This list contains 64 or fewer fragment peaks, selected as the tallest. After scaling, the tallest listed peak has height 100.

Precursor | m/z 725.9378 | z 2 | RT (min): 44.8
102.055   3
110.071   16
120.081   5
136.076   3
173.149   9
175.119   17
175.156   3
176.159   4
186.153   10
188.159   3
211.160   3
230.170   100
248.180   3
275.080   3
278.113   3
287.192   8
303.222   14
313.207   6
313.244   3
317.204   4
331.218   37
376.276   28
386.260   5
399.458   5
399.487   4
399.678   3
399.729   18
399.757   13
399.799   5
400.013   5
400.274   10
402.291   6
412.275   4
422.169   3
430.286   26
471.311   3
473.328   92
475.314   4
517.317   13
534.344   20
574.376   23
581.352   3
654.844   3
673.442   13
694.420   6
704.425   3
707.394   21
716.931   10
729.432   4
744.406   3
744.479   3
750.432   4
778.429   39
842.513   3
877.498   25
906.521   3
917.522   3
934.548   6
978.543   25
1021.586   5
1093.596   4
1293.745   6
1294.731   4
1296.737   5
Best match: [+229.1629]-TVSW[+3.9949]AVTPK[+229.1629] (high, 90%)
PTMs: a TMT 6/10/11-plex tag on the N-terminus, oxidation to kynurenine on W4 and a TMT 6/10/11-plex tag on K9
Theoretical neutral mass: 1449.8597 Da
Precursor mass error: +0.9 ppm
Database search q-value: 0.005
Order taken from the database: none
Peaks accounted for:
mz,ion
376.28,y1
473.33,y2
574.38,y3
673.44,y4
744.48,y5
934.55,y6
1021.59,y7
331.22,b1
430.29,b2
517.32,b3
707.39,b4
778.43,b5
877.50,b6
978.54,b7
917.52,y6-NH3
412.28,b2-H2O
303.22,a1
402.29,a2
750.43,a5
716.93,parent-H2O 2+
278.11,int(SW[+3.9949])
230.17,whole tag

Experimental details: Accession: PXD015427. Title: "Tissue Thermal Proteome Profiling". The sample material stems from Rattus norvegicus. For digestion, trypsin was used. Instrument = Q Exactive; fragmentation = HCD.